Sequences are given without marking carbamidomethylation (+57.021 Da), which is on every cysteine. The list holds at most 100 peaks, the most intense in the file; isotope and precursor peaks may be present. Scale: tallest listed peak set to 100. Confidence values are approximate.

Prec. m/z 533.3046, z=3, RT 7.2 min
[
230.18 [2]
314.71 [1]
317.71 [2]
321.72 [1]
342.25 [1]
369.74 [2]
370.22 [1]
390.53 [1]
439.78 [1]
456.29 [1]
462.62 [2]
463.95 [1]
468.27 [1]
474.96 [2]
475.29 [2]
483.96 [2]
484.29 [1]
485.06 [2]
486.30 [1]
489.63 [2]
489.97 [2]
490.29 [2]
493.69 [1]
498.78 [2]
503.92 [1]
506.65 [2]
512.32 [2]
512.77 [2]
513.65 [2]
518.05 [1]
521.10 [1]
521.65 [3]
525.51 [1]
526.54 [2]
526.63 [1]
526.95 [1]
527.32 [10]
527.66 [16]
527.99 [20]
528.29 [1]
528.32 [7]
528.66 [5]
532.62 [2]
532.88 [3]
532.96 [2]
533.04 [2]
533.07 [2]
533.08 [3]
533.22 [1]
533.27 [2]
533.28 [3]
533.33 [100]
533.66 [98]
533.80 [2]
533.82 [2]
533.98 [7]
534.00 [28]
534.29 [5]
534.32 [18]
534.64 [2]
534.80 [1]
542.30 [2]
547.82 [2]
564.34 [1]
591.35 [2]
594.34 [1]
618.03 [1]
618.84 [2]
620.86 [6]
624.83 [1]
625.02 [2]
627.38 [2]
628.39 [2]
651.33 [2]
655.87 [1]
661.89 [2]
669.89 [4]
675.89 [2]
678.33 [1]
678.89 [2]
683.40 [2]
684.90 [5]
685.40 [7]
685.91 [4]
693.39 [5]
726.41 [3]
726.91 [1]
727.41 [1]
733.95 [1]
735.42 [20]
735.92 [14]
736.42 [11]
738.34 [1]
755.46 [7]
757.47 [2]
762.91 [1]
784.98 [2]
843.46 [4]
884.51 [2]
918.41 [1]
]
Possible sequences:
1) KTKENLEKTRHTL, 0.99
Modified residues: none
Molecular formula: C68H120N22O22
Error: -1.7 ppm
Bond coverage: 8 of 12
Organism: Homo sapiens
Neutral mass: 1596.892 Da
Residues whose order the peaks leave open: E4-L6, T9-R10, T12-L13
Ion assignments: b2 = 230.18 | y3 = 370.22 | precursor-H2O^3+ = 527.66 | y10^2+ = 620.86 | y5 = 627.38 | b11^2+ = 683.40 | y11^2+ = 684.90 | y12^2+ = 735.42 | y6 = 755.46 | b7 = 843.46 | y7 = 884.51

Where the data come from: Species: Homo sapiens. Recorded for this sample: material: neural retina; clinical group: healthy (no visual impairment). Digestion was done with chymotrypsin. The mass spectrometer was timsTOF Pro 2. Fragment masses are of low resolution, good to about 0.5 m/z.